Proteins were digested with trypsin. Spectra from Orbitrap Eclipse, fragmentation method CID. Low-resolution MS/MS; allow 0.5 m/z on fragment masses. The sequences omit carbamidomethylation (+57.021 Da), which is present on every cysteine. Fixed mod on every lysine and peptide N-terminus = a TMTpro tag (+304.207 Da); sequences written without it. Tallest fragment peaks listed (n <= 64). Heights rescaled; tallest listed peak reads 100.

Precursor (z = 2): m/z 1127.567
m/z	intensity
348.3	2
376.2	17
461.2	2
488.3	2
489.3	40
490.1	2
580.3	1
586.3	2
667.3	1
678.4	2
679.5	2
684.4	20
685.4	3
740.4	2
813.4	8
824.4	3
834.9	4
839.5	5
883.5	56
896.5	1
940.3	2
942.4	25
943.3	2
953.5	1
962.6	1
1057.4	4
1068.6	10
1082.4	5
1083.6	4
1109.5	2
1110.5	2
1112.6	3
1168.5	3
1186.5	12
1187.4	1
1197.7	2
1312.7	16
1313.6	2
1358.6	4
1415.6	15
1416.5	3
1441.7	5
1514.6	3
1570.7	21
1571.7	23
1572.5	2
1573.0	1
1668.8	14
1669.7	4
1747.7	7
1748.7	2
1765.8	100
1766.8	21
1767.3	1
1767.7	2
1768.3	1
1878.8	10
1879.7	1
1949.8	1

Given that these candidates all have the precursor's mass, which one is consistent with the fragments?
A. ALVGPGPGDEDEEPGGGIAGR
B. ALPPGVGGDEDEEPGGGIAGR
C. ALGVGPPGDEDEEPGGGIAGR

B fits best. Matches (b and y ions) = 20 for A, 28 for B and 20 for C.

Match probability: 0.99
Peak labels: {"y(8)": 684.4, "y(9)": 813.4, "y(10)": 942.4, "y(11)": 1057.4, "y(12)": 1186.5, "y(14)": 1358.6, "y(15)": 1415.6, "y(16)": 1514.6, "y(17)": 1571.7, "y(18)": 1668.8, "y(18)^2": 834.9, "y(19)": 1765.8, "y(19)^2": 883.5, "y(20)": 1878.8, "b(1)": 376.2, "b(2)": 489.3, "b(5)": 740.4, "b(6)": 839.5, "b(9)": 1068.6, "b(10)": 1197.7, "b(11)": 1312.7, "b(12)": 1441.7, "b(13)": 1570.7, "y(8)-NH3": 667.3, "y(12)-H2O": 1168.5, "y(19)-H2O": 1747.7, "a(1)": 348.3, "a(2)": 461.2, "b(2) 13C": 490.1, "y(8) 13C": 685.4, "y(10) 13C": 943.3, "y(12) 13C": 1187.4, "b(11) 13C": 1313.6, "y(15) 13C": 1416.5, "y(17) 13C": 1572.5, "y(18) 13C": 1669.7, "y(19) 13C": 1766.8, "y(20) 13C": 1879.7}